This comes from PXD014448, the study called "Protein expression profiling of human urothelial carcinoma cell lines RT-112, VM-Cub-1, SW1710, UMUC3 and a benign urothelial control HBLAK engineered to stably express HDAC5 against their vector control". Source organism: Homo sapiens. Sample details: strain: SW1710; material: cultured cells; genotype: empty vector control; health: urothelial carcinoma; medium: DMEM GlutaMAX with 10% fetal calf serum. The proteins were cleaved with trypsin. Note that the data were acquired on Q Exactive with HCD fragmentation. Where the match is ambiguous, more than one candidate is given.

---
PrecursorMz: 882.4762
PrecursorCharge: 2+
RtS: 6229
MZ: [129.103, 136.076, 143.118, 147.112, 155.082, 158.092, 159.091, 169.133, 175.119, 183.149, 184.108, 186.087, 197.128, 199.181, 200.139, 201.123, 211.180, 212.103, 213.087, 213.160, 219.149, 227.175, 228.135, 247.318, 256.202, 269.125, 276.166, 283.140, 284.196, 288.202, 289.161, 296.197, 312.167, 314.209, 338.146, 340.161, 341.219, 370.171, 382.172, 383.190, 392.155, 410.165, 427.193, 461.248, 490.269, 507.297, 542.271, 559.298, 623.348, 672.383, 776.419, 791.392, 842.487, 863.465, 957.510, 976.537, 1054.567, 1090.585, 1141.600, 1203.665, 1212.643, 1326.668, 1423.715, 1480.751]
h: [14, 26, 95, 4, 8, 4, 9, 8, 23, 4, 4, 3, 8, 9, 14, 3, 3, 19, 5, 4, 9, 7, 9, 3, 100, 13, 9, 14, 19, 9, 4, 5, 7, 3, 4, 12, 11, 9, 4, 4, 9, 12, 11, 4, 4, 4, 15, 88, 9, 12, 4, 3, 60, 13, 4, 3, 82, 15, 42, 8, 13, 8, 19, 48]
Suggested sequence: (cam)-LLGPNASPDGLIPWTR
Match confidence: moderate, 70%
Observed mass: 1762.938 Da
Peak assignments:
143.118 → a1
155.082 → GP internal
158.092 → y1-NH3
159.091 → imm(W)
175.119 → y1
184.108 → PN-CO internal
186.087 → NA internal
199.181 → LI-CO internal
212.103 → PN internal
213.087 → PD internal
227.175 → LI internal
256.202 → a2
269.125 → GPN internal
276.166 → y2
283.140 → PNA internal
284.196 → b2
340.161 → GPNA internal
341.219 → b3
370.171 → PNAS internal
383.190 → PDGL internal
542.271 → y4-NH3
559.298 → y4
623.348 → b6
672.383 → y5
842.487 → y7
957.510 → y8
1054.567 → y9
1141.600 → y10
1212.643 → y11
1326.668 → y12
1480.751 → y14